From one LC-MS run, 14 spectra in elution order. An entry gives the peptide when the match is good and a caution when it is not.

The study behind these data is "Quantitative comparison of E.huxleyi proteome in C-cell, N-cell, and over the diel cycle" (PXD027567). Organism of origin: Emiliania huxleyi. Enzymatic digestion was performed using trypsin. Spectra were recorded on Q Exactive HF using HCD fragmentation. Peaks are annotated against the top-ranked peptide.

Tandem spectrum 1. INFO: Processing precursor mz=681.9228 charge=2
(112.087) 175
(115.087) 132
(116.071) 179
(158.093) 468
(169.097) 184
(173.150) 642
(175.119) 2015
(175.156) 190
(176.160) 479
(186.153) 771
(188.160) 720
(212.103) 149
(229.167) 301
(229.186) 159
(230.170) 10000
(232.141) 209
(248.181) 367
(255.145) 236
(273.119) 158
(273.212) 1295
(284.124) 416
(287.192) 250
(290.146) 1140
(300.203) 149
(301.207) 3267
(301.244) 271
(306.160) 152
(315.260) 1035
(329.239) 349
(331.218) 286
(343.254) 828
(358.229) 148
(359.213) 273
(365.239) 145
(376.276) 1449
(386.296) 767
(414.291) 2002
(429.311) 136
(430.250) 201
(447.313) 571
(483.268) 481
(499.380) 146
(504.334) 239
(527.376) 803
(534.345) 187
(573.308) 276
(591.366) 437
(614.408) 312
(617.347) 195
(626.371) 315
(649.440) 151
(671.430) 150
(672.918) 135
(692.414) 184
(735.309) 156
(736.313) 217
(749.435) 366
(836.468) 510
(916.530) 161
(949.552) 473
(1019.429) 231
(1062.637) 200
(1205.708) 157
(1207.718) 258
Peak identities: 376.28 y1; 447.31 y2; 534.35 y3; 591.37 y4; 692.41 y5; 749.44 y6; 836.47 y7; 949.55 y8; 1062.64 y9; 301.21 b1; 414.29 b2; 527.38 b3; 614.41 b4; 671.43 b5; 916.53 b8; 273.21 a1; 386.30 a2; 499.38 a3; 672.92 precursor-18^2; 230.17 cleaved tag
Likeliest peptide: (+229.16)-AILSGTGSAK(+229.16)
Probability: 0.99
Error: +1.9 ppm; Backbone bonds with an ion: 9 of 9

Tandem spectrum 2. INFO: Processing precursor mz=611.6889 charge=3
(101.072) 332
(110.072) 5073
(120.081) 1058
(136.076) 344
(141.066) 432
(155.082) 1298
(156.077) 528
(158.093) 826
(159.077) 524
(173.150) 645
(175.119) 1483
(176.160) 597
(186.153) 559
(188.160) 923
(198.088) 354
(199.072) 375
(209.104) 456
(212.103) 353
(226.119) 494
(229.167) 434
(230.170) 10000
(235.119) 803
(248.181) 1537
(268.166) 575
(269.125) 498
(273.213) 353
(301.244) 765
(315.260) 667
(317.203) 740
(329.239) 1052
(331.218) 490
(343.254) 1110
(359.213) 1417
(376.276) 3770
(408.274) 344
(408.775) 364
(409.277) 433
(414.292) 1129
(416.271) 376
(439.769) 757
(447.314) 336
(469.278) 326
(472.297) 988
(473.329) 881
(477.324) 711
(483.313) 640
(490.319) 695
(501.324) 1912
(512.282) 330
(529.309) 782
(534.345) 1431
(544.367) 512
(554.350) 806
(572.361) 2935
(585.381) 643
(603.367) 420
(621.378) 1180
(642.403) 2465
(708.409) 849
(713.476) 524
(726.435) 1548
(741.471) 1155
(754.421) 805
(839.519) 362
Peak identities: 175.12 y1; 529.31 y5; 754.42 y7; 359.21 b1; 472.30 b2; 585.38 b3; 642.40 b4; 741.47 b5; 439.77 b6^2; 158.09 y1-17; 512.28 y5-17; 331.22 a1; 713.48 a5; 268.17 internal PGL; 101.07 Q immonium; 110.07 H immonium; 230.17 cleaved tag
Likeliest peptide: (+229.16)-ELLGVHAQPQPGLSR as its M+2 isotope
Probability: 0.99
Backbone bonds with an ion: 9 of 14

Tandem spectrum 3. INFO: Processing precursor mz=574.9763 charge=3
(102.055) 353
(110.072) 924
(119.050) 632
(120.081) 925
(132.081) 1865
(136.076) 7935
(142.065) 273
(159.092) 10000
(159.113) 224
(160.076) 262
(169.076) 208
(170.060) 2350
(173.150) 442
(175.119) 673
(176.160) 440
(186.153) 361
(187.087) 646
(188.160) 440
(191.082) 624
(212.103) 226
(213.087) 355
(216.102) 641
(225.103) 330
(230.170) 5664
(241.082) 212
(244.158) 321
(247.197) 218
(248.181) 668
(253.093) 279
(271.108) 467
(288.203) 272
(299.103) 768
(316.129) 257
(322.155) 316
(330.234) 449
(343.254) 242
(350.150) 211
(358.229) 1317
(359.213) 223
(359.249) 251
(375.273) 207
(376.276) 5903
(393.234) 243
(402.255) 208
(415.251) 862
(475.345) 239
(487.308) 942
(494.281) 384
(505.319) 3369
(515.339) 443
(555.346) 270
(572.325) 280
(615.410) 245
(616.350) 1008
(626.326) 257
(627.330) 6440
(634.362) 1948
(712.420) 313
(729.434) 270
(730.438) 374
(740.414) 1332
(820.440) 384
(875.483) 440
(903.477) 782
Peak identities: 376.28 y1; 505.32 y2; 634.36 y3; 820.44 y4; 358.23 b1; 415.25 b2; 627.33 b4; 740.41 b5; 903.48 b6; 359.25 y1-17; 487.31 y2-18; 244.16 y2-18^2; 616.35 y3-18; 330.23 a1; 712.42 a5; 875.48 a6; 213.09 internal PD; 316.13 internal WE; 322.16 internal YW-28; 350.15 internal YW; 102.06 E immonium; 136.08 Y immonium; 159.09 W immonium; 230.17 cleaved tag
Likeliest peptide: (+229.16)-QGPDLYWEEK(+229.16)
Probability: 0.99
Error: +2.3 ppm; Backbone bonds with an ion: 8 of 9

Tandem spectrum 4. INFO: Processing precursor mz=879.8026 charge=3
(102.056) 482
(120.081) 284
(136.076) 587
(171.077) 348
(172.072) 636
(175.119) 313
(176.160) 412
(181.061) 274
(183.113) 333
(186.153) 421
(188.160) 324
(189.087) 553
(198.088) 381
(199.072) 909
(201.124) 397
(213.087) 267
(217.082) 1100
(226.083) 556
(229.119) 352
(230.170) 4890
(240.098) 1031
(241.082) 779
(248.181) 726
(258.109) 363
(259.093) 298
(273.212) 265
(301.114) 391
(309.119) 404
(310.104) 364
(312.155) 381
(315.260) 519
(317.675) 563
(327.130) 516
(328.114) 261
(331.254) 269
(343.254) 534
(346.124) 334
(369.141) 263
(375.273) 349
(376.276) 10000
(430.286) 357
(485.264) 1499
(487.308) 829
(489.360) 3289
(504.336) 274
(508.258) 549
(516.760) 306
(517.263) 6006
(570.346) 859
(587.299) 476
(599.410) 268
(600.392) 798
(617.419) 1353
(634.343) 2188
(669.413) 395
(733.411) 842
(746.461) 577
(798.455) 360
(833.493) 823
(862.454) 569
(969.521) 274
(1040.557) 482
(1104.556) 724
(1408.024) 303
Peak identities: 376.28 y1; 489.36 y2; 617.42 y3; 746.46 y4; 833.49 y5; 343.25 b1; 430.29 b2; 487.31 b3; 634.34 b4; 733.41 b5; 862.45 b6; 1104.56 b9; 599.41 y3-18; 600.39 y3-17; 570.35 b4-64; 669.41 b5-64; 798.46 b6-64; 969.52 b8-64; 1040.56 b9-64; 315.26 a1; 172.07 internal NG; 183.11 internal LS-18; 189.09 internal SE-28; 199.07 internal SE-18; 201.12 internal LS; 217.08 internal SE; 229.12 internal VE; 240.10 internal EQ-18; 241.08 internal EE-18; 258.11 internal EQ; 259.09 internal EE; 301.11 internal ENG; 328.11 internal SEE-18; 346.12 internal SEE; 102.06 E immonium; 230.17 cleaved tag
Likeliest peptide: (+229.16)-LSGM(+15.99)VENGAILSEEQSEQLK(+229.16) as its M+1 isotope
Probability: 0.99
Backbone bonds with an ion: 12 of 19

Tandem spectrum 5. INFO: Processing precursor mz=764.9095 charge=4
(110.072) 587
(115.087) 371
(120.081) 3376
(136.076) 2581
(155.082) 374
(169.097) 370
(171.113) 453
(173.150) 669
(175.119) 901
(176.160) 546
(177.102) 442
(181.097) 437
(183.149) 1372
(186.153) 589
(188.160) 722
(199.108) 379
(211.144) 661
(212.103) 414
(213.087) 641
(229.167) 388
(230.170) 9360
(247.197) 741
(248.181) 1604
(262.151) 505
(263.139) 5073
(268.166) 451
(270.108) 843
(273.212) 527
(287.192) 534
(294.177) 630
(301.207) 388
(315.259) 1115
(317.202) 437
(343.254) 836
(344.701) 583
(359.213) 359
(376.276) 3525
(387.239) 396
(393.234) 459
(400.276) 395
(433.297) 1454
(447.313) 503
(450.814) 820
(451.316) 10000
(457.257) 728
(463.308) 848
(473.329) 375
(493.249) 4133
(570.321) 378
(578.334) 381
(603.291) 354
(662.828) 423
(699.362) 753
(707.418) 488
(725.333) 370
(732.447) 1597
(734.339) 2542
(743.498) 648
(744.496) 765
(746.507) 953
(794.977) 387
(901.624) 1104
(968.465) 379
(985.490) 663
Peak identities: 376.28 y1; 901.62 y4; 451.32 y4^2; 794.98 y11^2; 287.19 b1; 294.18 b4^2; 985.49 b8; 493.25 b8^2; 603.29 b10^2; 734.34 b12^2; 570.32 b4-17; 699.36 b5-17; 968.47 b8-17; 725.33 b12-18^2; 155.08 internal PG; 169.10 internal PA; 171.11 internal LG; 183.15 internal PL-28; 211.14 internal PL; 213.09 internal DP; 268.17 internal PLG; 270.11 internal PGD; 120.08 F immonium; 136.08 Y immonium; 230.17 cleaved tag
Likeliest peptide: (+229.16)-GSGREPGDYGFDPLGFASDPAK(+229.16)K(+229.16) as its M+1 isotope
Probability: 0.90
Backbone bonds with an ion: 7 of 22

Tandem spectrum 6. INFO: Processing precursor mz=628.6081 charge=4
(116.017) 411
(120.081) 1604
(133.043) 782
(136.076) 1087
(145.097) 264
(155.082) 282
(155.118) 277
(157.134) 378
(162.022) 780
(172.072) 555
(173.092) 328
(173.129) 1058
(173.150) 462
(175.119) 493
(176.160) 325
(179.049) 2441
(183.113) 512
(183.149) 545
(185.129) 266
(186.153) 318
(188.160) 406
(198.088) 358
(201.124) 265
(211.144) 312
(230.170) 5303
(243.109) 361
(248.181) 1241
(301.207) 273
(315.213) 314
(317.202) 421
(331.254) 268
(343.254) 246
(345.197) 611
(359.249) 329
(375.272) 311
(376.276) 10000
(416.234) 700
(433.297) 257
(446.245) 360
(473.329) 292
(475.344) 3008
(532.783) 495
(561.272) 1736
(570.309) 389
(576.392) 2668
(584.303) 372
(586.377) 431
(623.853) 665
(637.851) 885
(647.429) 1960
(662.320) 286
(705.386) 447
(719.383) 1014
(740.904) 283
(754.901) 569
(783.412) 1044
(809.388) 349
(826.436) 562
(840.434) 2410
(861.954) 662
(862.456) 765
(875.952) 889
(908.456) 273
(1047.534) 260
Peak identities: 376.28 y1; 475.34 y2; 576.39 y3; 647.43 y4; 317.20 b1; 446.25 b2; 561.27 b3; 662.32 b4; 809.39 b5; 908.46 b6; 532.78 b7^2; 637.85 b9^2; 719.38 b10^2; 754.90 b11^2; 783.41 b12^2; 840.43 b13^2; 875.95 b14^2; 359.25 y1-17; 315.21 y4-18^2; 1047.53 b7-17; 623.85 precursor-18^4; 145.10 internal AT-28; 155.08 internal AT-18; 157.13 internal AL-28; 172.07 internal GN; 173.09 internal AT; 173.13 internal TV-28; 183.11 internal TV-18; 183.15 internal PI-28; 185.13 internal AL; 201.12 internal TV; 211.14 internal PI; 243.11 internal AGN; 120.08 F immonium; 136.08 Y immonium; 230.17 cleaved tag
Likeliest peptide: (+229.16)-SEDTFVRPIYAGNALATVK(+229.16) as its M+1 isotope
Probability: 0.95
Other possibilities: (+229.16)-SEDTFVRPIYAGNAIATVK(+229.16) as its M+1 isotope 0.05
Backbone bonds with an ion: 17 of 18

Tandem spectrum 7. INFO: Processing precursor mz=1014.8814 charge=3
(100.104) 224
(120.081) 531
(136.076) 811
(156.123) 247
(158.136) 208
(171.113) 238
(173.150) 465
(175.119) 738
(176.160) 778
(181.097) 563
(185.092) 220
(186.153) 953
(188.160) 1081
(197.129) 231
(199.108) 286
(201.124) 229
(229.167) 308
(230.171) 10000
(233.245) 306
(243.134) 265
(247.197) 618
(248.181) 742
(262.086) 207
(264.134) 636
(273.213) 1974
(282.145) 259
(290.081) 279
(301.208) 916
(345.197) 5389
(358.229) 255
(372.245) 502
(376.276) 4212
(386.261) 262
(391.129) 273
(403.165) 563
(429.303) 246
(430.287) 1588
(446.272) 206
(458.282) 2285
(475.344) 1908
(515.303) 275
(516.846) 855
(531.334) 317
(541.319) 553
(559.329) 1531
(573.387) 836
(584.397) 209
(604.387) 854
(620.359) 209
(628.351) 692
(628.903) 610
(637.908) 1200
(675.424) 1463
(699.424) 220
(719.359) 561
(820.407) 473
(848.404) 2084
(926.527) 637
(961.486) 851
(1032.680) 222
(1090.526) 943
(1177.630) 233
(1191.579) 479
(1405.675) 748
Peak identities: 376.28 y1; 475.34 y2; 604.39 y3; 675.42 y4; 1032.68 y5; 516.85 y5^2; 573.39 y6^2; 637.91 y7^2; 926.53 y12^2; 345.20 b1; 458.28 b2; 559.33 b3; 719.36 b4; 848.40 b5; 961.49 b6; 1090.53 b7; 1191.58 b8; 628.90 y7-18^2; 541.32 b3-18; 430.29 a2; 531.33 a3; 820.41 a5; 171.11 internal TP-28; 181.10 internal TP-18; 199.11 internal TP; 243.13 internal EL; 262.09 internal TC(+57.02); 290.08 internal C(+57.02)E; 391.13 internal TC(+57.02)E; 403.17 internal C(+57.02)EL; 429.30 internal K(+229.16)A; 136.08 Y immonium; 230.17 cleaved tag
Likeliest peptide: (+229.16)-DLTC(+57.02)ELETPTTYDEIK(+229.16)AEVK(+229.16)
Probability: 0.99
Error: +4.5 ppm; Backbone bonds with an ion: 15 of 19

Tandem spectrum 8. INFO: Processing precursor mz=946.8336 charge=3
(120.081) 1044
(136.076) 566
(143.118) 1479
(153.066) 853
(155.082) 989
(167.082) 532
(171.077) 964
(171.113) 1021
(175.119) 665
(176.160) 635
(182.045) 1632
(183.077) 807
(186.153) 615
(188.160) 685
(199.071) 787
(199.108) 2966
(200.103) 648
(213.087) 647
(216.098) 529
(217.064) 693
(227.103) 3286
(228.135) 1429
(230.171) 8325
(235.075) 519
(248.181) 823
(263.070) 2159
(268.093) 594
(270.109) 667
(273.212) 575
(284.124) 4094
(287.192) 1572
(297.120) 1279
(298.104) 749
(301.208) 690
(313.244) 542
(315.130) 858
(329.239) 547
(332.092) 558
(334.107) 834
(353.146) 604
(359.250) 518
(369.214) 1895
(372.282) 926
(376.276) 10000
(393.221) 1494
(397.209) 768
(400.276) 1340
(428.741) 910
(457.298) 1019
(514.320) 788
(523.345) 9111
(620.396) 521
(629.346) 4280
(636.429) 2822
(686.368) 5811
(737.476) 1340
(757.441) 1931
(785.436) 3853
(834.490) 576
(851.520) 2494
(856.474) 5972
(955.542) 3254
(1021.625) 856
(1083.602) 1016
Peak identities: 376.28 y1; 523.35 y2; 636.43 y3; 737.48 y4; 851.52 y5; 1021.63 y7; 287.19 b1; 400.28 b2; 457.30 b3; 514.32 b4; 629.35 b5; 686.37 b6; 785.44 b7; 856.47 b8; 955.54 b9; 1083.60 b10; 359.25 y1-17; 834.49 y5-17; 372.28 a2; 757.44 a7; 143.12 internal LG-28; 171.11 internal LG; 199.11 internal PE-28; 200.10 internal QA; 216.10 internal NT; 217.06 internal M(+15.99)S-18; 227.10 internal PE; 228.14 internal VQ; 235.08 internal M(+15.99)S; 263.07 internal DM(+15.99); 284.12 internal PEG; 315.13 internal QAD; 334.11 internal ADM(+15.99); 397.21 internal PEGI; 120.08 F immonium; 230.17 cleaved tag
Likeliest peptide: (+229.16)-GLGGDGVAVQADM(+15.99)SSPEGINTLFK(+229.16) as its M+1 isotope
Probability: 0.98
Backbone bonds with an ion: 16 of 23

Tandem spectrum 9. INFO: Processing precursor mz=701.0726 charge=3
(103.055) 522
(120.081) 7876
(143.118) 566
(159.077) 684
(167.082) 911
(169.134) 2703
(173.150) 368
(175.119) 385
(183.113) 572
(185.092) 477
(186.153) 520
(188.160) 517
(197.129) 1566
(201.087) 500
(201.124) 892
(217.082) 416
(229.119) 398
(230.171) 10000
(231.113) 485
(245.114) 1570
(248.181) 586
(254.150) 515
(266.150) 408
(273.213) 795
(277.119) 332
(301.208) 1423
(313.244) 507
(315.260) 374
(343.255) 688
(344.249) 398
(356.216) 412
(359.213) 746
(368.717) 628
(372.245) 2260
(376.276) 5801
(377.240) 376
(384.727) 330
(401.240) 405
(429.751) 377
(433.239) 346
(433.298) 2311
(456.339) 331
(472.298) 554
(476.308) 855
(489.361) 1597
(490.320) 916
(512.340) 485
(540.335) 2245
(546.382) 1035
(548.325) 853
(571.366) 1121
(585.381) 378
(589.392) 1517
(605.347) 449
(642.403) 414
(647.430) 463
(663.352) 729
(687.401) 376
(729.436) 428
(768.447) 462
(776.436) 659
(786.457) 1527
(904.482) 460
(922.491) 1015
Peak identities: 376.28 y1; 433.30 y2; 548.33 y3; 663.35 y4; 776.44 y5; 343.26 b1; 456.34 b2; 571.37 b3; 642.40 b4; 729.44 b5; 786.46 b6; 266.15 y3-17^2; 768.45 b6-18; 315.26 a1; 230.17 cleaved tag
Likeliest peptide: (+229.16)-ILDASGITGAPVLDDGK(+229.16) as its M+1 isotope
Probability: 0.99
Backbone bonds with an ion: 11 of 16

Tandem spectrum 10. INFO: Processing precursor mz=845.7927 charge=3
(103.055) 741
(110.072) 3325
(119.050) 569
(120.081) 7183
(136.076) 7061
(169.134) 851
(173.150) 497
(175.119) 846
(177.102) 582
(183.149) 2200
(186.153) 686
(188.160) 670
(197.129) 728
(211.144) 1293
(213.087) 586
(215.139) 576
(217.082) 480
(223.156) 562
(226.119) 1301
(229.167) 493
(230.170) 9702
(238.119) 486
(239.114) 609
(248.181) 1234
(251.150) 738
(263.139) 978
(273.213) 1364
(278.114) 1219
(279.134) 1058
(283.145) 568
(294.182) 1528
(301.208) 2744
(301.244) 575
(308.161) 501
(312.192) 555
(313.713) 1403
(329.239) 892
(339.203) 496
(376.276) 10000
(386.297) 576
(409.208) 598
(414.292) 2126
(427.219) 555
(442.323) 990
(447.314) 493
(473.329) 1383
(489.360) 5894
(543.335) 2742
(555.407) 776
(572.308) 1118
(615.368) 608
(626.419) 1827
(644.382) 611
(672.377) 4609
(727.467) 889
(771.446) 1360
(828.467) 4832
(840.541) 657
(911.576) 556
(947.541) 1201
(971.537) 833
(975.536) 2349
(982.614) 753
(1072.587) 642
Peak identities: 376.28 y1; 489.36 y2; 626.42 y3; 313.71 y3^2; 727.47 y4; 971.54 y6; 1072.59 y7; 301.21 b1; 414.29 b2; 543.34 b3; 672.38 b4; 771.45 b5; 828.47 b6; 975.54 b7; 273.21 a1; 386.30 a2; 644.38 a4; 947.54 a7; 183.15 internal PL-28; 197.13 internal LT-18; 211.14 internal PL; 215.14 internal LT; 217.08 internal TD; 223.16 internal HL-28; 239.11 internal TH; 251.15 internal HL; 278.11 internal YN; 294.18 internal PLT-18; 312.19 internal PLT; 427.22 internal PLTD; 110.07 H immonium; 120.08 F immonium; 136.08 Y immonium; 230.17 cleaved tag
Likeliest peptide: (+229.16)-ALEEVGFYNPLTDETHLK(+229.16) as its M+1 isotope
Probability: 0.99
Backbone bonds with an ion: 13 of 17

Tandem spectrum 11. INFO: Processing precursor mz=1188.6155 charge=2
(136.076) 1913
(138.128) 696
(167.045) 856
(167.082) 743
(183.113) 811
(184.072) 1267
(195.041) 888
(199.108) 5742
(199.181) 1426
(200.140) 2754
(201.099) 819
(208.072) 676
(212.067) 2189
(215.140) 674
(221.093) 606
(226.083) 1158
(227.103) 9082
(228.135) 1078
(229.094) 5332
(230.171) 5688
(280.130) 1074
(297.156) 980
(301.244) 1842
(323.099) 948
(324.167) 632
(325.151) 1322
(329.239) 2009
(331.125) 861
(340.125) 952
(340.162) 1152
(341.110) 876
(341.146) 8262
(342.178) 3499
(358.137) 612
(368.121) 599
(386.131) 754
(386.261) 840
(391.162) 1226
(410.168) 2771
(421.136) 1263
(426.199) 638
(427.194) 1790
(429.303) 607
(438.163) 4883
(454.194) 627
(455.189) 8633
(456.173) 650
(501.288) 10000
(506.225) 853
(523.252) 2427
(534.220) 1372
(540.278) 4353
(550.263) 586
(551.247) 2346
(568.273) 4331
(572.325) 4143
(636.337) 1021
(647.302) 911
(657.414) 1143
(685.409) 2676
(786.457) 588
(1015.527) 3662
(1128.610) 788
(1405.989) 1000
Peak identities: 329.24 b1; 386.26 b2; 501.29 b3; 572.33 b4; 685.41 b5; 786.46 b6; 1015.53 b9; 1128.61 b10; 215.14 y2-18; 301.24 a1; 657.41 a5; 331.13 internal TGGD; 340.13 internal ENN-18; 341.15 internal PEN; 342.18 internal NNI; 358.14 internal ENN; 455.19 internal PENN; 568.27 internal PENNI; 136.08 Y immonium; 230.17 cleaved tag
Likeliest peptide: (+229.16)-VGDAITGGDIYGEVPENNIIT
Probability: 0.70

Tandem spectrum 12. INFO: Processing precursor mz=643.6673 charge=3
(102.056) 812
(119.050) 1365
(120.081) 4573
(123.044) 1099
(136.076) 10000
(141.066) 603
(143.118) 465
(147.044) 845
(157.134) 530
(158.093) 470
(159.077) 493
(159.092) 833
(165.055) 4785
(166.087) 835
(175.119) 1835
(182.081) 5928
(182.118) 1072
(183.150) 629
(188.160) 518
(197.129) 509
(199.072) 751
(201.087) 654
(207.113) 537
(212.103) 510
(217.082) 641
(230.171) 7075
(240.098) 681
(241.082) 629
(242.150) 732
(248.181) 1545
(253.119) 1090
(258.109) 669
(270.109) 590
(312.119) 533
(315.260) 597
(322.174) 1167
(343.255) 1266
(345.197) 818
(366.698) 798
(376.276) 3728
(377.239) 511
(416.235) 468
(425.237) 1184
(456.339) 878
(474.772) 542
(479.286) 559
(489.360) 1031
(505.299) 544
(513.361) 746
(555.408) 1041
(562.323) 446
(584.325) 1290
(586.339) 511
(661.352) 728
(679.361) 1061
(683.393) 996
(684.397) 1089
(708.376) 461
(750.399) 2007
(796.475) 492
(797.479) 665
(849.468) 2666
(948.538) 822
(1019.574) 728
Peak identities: 182.08 y1; 253.12 y2; 377.24 b1; 505.30 b2; 679.36 b4; 750.40 b5; 849.47 b6; 948.54 b7; 1019.57 b8; 661.35 b4-18; 102.06 E immonium; 120.08 F immonium; 136.08 Y immonium; 230.17 cleaved tag
Likeliest peptide: (+229.16)-FQSSAVVALQEASEAY
Probability: 0.99
Error: +3.7 ppm; Backbone bonds with an ion: 9 of 15

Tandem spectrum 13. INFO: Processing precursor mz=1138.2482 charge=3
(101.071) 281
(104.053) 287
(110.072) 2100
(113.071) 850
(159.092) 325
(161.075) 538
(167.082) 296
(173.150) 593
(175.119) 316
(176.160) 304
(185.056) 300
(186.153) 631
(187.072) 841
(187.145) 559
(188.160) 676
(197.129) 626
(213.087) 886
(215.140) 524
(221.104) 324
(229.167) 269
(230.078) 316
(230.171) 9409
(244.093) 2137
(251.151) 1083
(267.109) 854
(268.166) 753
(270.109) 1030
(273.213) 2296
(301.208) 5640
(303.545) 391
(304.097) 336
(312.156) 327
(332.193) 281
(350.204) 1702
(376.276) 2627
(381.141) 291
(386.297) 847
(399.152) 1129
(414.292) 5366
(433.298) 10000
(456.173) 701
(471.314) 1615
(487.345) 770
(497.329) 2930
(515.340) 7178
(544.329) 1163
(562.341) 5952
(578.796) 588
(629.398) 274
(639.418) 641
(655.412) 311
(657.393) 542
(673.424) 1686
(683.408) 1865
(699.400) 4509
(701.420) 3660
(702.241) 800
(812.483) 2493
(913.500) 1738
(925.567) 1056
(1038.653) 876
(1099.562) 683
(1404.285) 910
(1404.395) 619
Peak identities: 376.28 y1; 433.30 y2; 562.34 y3; 699.40 y4; 350.20 y4^2; 812.48 y5; 925.57 y6; 1038.65 y7; 301.21 b1; 414.29 b2; 515.34 b3; 701.42 b4; 913.50 b6; 1099.56 b8; 544.33 y3-18; 497.33 b3-18; 683.41 b4-18; 273.21 a1; 386.30 a2; 487.35 a3; 673.42 a4; 187.07 internal GE; 187.15 internal LT-28; 197.13 internal LT-18; 213.09 internal PD; 215.14 internal LT; 230.08 internal DGG; 244.09 internal DQ; 251.15 internal LH; 267.11 internal HE; 270.11 internal PDG; 304.10 internal GMD; 399.15 internal PDGE; 456.17 internal PDGEG; 101.07 Q immonium; 104.05 M immonium; 110.07 H immonium; 159.09 W immonium; 230.17 cleaved tag
Likeliest peptide: (+229.16)-ALTWPDGEGMDQIVDDGGDATLLLHEGK(+229.16) as its M+1 isotope
Probability: 0.90
Backbone bonds with an ion: 13 of 27

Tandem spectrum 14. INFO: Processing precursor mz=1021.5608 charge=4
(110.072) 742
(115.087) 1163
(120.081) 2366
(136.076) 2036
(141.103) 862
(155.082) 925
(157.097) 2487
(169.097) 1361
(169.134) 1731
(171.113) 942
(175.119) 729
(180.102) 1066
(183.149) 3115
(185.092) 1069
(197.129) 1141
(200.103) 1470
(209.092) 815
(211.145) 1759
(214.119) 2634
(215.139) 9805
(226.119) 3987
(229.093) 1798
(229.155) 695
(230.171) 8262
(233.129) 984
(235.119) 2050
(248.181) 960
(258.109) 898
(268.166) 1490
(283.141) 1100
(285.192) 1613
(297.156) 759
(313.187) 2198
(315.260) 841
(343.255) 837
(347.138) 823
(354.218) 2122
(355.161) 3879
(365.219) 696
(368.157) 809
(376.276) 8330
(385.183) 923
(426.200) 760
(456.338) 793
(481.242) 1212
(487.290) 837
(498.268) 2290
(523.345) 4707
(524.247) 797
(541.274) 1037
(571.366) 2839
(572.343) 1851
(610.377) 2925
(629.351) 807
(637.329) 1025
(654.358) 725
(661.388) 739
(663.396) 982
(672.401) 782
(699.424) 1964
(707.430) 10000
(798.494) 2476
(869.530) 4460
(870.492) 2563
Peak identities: 376.28 y1; 523.35 y2; 610.38 y3; 707.43 y4; 354.22 y4^2; 870.49 y5; 343.26 b1; 456.34 b2; 571.37 b3; 699.42 b5; 798.49 b6; 869.53 b7; 315.26 a1; 268.17 internal VAP; 297.16 internal APQ; 313.19 internal AQL; 347.14 internal M(+15.99)AQ; 355.16 internal PQE; 426.20 internal APQE; 110.07 H immonium; 120.08 F immonium; 136.08 Y immonium; 230.17 cleaved tag
Likeliest peptide: (+229.16)-LLDAGVAPQEIPLPHELLFNQDLM(+15.99)AQLYPSFK(+229.16) as its M+1 isotope
Probability: 0.85
Backbone bonds with an ion: 11 of 31